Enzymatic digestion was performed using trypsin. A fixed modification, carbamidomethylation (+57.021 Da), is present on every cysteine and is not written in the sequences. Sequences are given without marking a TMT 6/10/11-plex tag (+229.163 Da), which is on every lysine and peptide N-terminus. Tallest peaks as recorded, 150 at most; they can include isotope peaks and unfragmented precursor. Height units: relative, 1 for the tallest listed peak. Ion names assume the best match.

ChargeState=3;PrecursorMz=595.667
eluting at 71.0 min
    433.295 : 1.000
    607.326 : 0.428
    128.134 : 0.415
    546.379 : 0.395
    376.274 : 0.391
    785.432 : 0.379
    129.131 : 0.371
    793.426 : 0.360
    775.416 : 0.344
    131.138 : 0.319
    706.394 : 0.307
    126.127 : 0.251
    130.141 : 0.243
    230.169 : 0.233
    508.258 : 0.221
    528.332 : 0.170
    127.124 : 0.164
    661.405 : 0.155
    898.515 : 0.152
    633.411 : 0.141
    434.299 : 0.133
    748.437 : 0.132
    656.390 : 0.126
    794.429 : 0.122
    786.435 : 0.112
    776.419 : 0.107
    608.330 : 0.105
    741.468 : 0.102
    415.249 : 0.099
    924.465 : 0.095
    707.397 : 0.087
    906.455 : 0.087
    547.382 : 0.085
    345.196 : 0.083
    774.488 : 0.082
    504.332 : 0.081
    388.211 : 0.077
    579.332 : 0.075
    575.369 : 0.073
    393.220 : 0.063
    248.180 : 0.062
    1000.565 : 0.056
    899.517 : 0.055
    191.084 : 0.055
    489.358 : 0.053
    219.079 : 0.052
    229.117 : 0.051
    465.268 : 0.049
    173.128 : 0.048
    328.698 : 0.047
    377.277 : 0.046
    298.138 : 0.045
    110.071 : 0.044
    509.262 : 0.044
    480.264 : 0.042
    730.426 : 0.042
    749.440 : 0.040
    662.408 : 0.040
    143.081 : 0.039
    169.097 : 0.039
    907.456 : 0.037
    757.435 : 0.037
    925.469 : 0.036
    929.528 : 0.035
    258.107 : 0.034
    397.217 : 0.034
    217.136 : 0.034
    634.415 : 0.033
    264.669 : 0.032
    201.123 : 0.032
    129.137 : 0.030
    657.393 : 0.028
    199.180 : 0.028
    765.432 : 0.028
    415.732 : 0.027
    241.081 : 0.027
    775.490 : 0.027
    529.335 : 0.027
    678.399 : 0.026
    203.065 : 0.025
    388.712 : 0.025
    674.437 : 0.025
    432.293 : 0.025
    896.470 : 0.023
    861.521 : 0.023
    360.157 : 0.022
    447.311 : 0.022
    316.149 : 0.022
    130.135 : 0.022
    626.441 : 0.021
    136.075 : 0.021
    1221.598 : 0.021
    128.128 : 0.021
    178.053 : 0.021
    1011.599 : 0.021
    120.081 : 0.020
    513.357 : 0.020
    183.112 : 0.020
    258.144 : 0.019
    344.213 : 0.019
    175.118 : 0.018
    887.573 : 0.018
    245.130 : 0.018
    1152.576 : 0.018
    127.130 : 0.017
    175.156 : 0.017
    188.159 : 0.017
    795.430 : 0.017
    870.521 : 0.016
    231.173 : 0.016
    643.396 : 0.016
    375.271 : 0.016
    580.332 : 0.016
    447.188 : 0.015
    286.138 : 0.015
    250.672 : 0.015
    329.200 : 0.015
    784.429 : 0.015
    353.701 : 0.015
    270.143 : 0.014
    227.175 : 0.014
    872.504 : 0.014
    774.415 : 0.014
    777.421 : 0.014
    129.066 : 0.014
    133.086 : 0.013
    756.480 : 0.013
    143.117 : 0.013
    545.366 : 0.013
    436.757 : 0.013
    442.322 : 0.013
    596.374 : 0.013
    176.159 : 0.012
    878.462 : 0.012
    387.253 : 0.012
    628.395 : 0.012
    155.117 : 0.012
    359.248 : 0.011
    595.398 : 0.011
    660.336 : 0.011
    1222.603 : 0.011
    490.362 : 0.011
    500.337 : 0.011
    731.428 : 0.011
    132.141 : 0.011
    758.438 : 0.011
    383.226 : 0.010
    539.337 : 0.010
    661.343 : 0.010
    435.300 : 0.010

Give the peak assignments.
* 126.127 = reporter ion
* 127.124 = reporter ion
* 127.130 = reporter ion
* 128.128 = reporter ion
* 128.134 = reporter ion
* 129.131 = reporter ion
* 129.137 = reporter ion
* 130.135 = reporter ion
* 130.141 = reporter ion
* 131.138 = reporter ion
* 132.141 = reporter ion M+1
* 136.075 = imm(Y)
* 173.128 = int SL-CO
* 183.112 = int SL-H2O
* 191.084 = int SM-CO
* 201.123 = int SL
* 203.065 = int DS
* 217.136 = int ML-CO
* 219.079 = int SM
* 229.117 = int LD
* 230.169 = intact tag
* 231.173 = intact tag M+1
* 245.130 = int ML
* 258.144 = int SLG
* 298.138 = int LDS-H2O
* 316.149 = int LDS
* 345.196 = b1
* 359.248 = y1-NH3
* 360.157 = int MLD
* 376.274 = y1
* 377.277 = y1 M+1
* 433.295 = y2
* 434.299 = y2 M+1
* 435.300 = y2 M+2
* 447.188 = int SMLD
* 480.264 = a2
* 508.258 = b2
* 509.262 = b2 M+1
* 546.379 = y3
* 547.382 = y3 M+1
* 579.332 = a3
* 580.332 = a3 M+1
* 607.326 = b3
* 608.330 = b3 M+1
* 633.411 = y4
* 634.415 = y4 M+1
* 678.399 = a4
* 706.394 = b4
* 707.397 = b4 M+1
* 730.426 = y5-H2O
* 731.428 = y5-H2O M+1
* 748.437 = y5
* 749.440 = y5 M+1
* 765.432 = a5
* 775.416 = b5-H2O
* 776.419 = b5-H2O M+1
* 777.421 = b5-H2O M+2
* 793.426 = b5
* 794.429 = b5 M+1
* 795.430 = b5 M+2
* 861.521 = y6
* 896.470 = a6
* 906.455 = b6-H2O
* 907.456 = b6-H2O M+1
* 924.465 = b6
* 925.469 = b6 M+1
* 1152.576 = b8
* 1221.598 = b9-H2O
* 1222.603 = b9-H2O M+1

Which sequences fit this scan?
#1 DYVVSMLDSLGK | 0.99
Further peaks fit a co-eluting peptide: NALQELIIDGIK, charge 3, m/z 595.70; its peaks: b2 415.249, y2 489.358, b3 528.332, b4 656.390, y4 661.405, y5 774.488, b5 785.432, y6 887.573, b6 898.515, b7 1011.599